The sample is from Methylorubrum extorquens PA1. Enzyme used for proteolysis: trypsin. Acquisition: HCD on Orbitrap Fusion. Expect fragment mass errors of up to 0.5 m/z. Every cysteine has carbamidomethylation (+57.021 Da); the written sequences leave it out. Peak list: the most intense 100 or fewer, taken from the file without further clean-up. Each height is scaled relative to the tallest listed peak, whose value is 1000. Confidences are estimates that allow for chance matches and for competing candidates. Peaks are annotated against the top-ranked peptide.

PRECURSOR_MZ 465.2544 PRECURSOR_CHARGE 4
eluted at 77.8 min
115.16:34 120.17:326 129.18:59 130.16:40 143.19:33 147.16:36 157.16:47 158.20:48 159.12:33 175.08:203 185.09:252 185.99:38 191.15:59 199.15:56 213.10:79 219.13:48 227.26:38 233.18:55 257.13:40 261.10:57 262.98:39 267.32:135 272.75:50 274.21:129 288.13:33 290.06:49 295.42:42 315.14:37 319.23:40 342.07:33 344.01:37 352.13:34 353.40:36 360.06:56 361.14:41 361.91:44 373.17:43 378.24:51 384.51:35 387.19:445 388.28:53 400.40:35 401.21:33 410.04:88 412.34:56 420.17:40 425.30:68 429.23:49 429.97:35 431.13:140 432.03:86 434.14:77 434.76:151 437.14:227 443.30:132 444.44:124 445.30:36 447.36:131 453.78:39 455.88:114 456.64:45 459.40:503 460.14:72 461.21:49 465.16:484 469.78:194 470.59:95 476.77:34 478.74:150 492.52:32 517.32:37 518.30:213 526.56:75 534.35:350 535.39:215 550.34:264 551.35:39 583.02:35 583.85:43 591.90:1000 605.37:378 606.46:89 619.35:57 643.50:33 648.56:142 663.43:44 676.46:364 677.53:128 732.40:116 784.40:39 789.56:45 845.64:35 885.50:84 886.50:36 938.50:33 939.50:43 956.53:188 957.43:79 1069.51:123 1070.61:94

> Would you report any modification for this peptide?
No.

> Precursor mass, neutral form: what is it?
Neutral mass = 4 × (m/z − 1.00728) = 1856.988 Da.

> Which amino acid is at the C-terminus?
Arginine (R).

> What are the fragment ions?
120.17 (F immonium) | 157.16 (y1-18) | 175.08 (y1) | 257.13 (y2-17) | 274.21 (y2) | 387.19 (y3) | 388.28 (y3 M+1) | 410.04 (b4) | 443.30 (b8^2+) | 469.78 (b9-18^2+) | 478.74 (b9^2+) | 517.32 (y4-17) | 534.35 (y4) | 591.90 (b11^2+) | 605.37 (y5) | 606.46 (y5 M+1) | 676.46 (y6) | 677.53 (y6 M+1) | 789.56 (y7) | 956.53 (b9) | 957.43 (b9 M+1) | 1069.51 (b10) | 1070.61 (b10 M+1)

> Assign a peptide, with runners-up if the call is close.
* SGQHPYNTALIAAFLVR, probability 0.99